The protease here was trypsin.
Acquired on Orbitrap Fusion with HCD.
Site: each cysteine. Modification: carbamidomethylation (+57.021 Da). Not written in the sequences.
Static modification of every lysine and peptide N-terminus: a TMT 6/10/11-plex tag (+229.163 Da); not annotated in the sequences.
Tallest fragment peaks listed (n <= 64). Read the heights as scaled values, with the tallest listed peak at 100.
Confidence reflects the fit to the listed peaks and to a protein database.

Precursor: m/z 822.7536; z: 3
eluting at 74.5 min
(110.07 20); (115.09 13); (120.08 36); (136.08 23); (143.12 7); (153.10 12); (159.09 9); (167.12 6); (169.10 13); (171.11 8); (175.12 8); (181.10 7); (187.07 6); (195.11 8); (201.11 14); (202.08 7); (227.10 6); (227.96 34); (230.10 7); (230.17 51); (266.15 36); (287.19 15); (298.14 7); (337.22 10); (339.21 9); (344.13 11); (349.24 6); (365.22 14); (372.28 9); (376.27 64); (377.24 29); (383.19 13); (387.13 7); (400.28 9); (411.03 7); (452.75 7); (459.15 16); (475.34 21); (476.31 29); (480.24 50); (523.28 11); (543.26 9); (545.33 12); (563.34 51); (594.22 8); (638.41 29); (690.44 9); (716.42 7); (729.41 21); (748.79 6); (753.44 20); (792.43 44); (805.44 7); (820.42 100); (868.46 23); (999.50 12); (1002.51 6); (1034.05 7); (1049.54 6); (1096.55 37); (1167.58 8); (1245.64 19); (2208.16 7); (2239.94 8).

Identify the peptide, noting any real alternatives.
FVSPCPPAVDAPMDDYVK
Confidence: 99%

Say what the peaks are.
376.27  y1 +K
475.34  y2 +V
638.41  y3 +Y
753.44  y4 +D
868.46  y5 +D
999.50  y6 +M
1096.55  y7 +P
1167.58  y8 +A
377.24  b1 +F
476.31  b2 +V
563.34  b3 +S
820.42  b5 +PC
545.33  b3-H2O
349.24  a1
792.43  a5
143.12  internal-AV-CO
167.12  internal-PP-CO
169.10  internal-PA
171.11  internal-AV
187.07  internal-DA
195.11  internal-PP
266.15  internal-PPA
344.13  internal-PMD
365.22  internal-PPAV
383.19  internal-PAVD
459.15  internal-PMDD
480.24  internal-PPAVD
120.08  imm(F)
136.08  imm(Y)
230.17  whole tag

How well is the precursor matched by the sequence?
Error in ppm: +0.5 (calculated m/z 822.7532).

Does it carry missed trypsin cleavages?
There are none.